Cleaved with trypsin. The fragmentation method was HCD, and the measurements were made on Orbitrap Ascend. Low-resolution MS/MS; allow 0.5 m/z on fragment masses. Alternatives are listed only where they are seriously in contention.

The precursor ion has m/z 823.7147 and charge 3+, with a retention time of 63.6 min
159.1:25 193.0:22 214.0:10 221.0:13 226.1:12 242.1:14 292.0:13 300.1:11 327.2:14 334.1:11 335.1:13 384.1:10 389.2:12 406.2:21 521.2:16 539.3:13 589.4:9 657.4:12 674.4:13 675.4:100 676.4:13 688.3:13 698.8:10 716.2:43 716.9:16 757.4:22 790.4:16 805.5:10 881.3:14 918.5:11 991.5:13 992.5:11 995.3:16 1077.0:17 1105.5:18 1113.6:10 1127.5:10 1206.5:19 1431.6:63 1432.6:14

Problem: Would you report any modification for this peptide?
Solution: Yes, this peptide carries a heavy SILAC label on K21.

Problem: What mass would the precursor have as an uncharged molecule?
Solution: First m/z − 1.00728, then × 3: 2468.122 Da.

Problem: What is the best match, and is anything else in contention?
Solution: GYIWNYGAIPQTWEDPGHNDK(+8.01) - 99%

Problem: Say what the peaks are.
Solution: y3 at 384.1, y4 at 521.2, y6 at 675.4, y7 at 790.4, y9 at 1105.5, y12 at 1431.6, y12^2+ at 716.2, y14^3+ at 539.3, y16^2+ at 918.5, b2 at 221.0, b3 at 334.1, a2 at 193.0, y10 or y20^2+ at 1206.5, imm W at 159.1, y6 isotope at 676.4, y12 isotope at 1432.6